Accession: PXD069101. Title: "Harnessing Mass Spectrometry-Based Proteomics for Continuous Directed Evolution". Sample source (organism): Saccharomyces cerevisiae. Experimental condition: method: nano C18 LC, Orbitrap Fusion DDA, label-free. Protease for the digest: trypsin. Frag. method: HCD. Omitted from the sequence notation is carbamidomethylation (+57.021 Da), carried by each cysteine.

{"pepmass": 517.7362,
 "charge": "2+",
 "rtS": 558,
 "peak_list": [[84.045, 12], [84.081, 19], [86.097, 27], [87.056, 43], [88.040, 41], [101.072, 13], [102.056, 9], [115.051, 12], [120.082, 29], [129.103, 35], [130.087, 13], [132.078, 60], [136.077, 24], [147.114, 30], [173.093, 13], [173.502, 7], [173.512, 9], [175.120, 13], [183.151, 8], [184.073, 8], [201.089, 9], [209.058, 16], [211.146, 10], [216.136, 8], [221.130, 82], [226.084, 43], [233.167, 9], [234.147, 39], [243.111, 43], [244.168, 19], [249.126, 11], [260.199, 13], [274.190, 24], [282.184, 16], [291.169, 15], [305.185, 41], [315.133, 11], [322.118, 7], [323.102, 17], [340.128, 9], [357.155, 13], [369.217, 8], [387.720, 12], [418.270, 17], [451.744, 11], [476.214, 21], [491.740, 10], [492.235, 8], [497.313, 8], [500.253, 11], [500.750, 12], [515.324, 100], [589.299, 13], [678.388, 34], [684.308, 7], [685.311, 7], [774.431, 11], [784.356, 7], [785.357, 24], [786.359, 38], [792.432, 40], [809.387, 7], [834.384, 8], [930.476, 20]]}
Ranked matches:
1. AENMIGEDR	probable
Mods: none
Chemical formula: C40H67N13O17S
Error: +7.7 ppm
Intensity explained: 17%
Bond coverage: 5 of 8
Protein: Stress protein DDR48 (DDR48, P18899)
Protein positions: 32-40
Neutral mass: 1033.458 Da
Stretches of unproven order: A1-E2, G6-D8
Peak identities:
84.05,imm. E-H2O
86.10,imm. L/I
87.06,imm. N
88.04,imm. D
102.06,imm. E
173.09,a(2)
175.12,y(1)
201.09,b(2)
315.13,b(3)
476.21,y(4)
589.30,y(5)
834.38,y(7)
Further peaks fit a co-eluting peptide: NQNYPLASK, 2+, precursor 517.77. Ions: y(1) 147.11, y(2) 234.15, b(2) 243.11, y(3) 305.19, b(3) 357.16, y(4) 418.27, y(5) 515.32, y(6) 678.39, y(7) 792.43